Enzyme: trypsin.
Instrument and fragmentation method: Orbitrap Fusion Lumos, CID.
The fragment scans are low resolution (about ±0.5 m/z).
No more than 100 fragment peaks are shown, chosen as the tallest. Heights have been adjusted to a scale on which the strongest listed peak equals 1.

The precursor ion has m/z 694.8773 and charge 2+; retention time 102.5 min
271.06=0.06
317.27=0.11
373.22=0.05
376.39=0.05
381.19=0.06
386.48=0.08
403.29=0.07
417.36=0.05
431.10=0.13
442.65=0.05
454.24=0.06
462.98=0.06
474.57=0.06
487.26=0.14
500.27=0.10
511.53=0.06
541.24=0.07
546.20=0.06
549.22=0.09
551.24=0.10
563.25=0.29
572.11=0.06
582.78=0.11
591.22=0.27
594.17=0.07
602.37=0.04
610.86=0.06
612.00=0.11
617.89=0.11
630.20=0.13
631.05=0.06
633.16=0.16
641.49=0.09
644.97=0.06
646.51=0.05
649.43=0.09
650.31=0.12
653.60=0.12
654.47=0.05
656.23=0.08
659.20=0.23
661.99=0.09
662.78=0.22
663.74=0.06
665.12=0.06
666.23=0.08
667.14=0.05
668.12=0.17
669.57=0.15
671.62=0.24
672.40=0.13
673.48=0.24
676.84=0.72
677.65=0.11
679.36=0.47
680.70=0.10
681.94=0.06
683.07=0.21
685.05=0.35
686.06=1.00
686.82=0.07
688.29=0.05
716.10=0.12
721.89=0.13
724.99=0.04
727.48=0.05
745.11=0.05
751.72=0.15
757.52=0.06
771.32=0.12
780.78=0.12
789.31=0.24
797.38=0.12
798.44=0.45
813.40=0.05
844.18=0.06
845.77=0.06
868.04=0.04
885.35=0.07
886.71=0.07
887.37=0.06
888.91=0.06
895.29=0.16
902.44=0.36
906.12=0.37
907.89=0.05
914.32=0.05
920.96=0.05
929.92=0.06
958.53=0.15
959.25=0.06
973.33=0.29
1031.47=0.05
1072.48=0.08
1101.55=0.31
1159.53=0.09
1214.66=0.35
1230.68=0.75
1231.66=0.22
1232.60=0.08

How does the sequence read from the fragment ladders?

With m/z 694.8773 and charge 2+, the precursor has a neutral mass of 1387.740 Da.

y series | from C-terminus | start H2O + H+ (19.018):
y(n) 487.26: +468.24 = residues left unassigned
y(n) 798.44: +311.18 = residues left unassigned
y(n) 958.53: +160.09 = C(+57.02)
y(n) 1072.48: +113.95 = N
Step from the last y ion to MH+: 316.27 = S with the terminal +229.16

b ladder from the N-terminus, baseline proton = 1.007:
b1 317.27: +316.26 = S with the terminal +229.16
b2 431.10: +113.83 = N
b3 591.22: +160.12 = C(+57.02)
b4 688.29: +97.07 = P
b5 789.31: +101.02 = T
b6 902.44: +113.13 = L/I
b7 973.33: +70.89 = A
b8 1101.55: +128.22 = Q
b9 1214.66: +113.11 = L/I
How far from the last b ion to MH+ minus water? 156.08 = R

Record: peptide [TMT6plex]-SNC[Carbamidomethyl]PTIAQIR, matched; mass 1387.744 Da, calculated. Note that the steps do not separate L from I.

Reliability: 99%
Fragment annotation:
- 271.06: y(2)-17
- 317.27: b(1)
- 403.29: a(2)
- 431.10: b(2)
- 487.26: y(4)
- 563.25: a(3)
- 591.22: b(3)
- 686.06: p-18^2
- 688.29: b(4)
- 771.32: b(5)-18
- 789.31: b(5)
- 798.44: y(7)
- 885.35: b(6)-17
- 902.44: b(6)
- 958.53: y(8)
- 973.33: b(7)
- 1072.48: y(9)
- 1101.55: b(8)
- 1214.66: b(9)